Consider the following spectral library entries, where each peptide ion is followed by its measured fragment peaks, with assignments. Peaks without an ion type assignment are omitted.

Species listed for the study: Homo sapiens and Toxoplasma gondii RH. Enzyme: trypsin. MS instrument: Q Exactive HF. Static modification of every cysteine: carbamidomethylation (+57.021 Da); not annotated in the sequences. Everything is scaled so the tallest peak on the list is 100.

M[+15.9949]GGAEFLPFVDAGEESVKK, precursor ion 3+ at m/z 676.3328
120.08 (5%) imm F,
275.21 (3%) y2,
459.22 (11%) internal PFVD,
461.31 (4%) y4,
462.16 (7%) b5,
545.24 (11%) b6-64,
581.24 (6%) a6,
590.35 (6%) y5,
609.23 (19%) b6,
653.34 (9%) y12^2+,
658.32 (28%) b7-64,
694.33 (5%) a7,
722.32 (32%) b7,
776.42 (32%) y7,
819.38 (5%) b8,
847.45 (45%) y8,
944.48 (7%) y9-18,
962.48 (100%) y9,
1061.55 (72%) y10,
1208.62 (44%) y11,
1305.67 (89%) y12
Match probability: 99%

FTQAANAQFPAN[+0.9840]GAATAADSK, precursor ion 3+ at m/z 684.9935
120.08 (10%) imm F,
230.11 (9%) internal TQ,
341.15 (9%) internal PAN[+0.9840]G,
491.25 (11%) y5,
519.26 (8%) b5,
537.76 (23%) y12^2+,
592.30 (21%) y6,
616.27 (9%) b6-17,
633.30 (20%) b6,
663.33 (17%) y7,
704.34 (16%) b7,
734.37 (15%) y8,
791.39 (40%) y9,
815.37 (21%) b8-17,
832.40 (14%) b8,
888.40 (8%) y10-18,
894.41 (25%) y19-17^2+,
906.42 (97%) y10,
959.45 (13%) y11-18,
962.45 (10%) b9-17,
977.45 (59%) y11,
1056.50 (22%) y12-18,
1074.51 (100%) y12
Match probability: 99%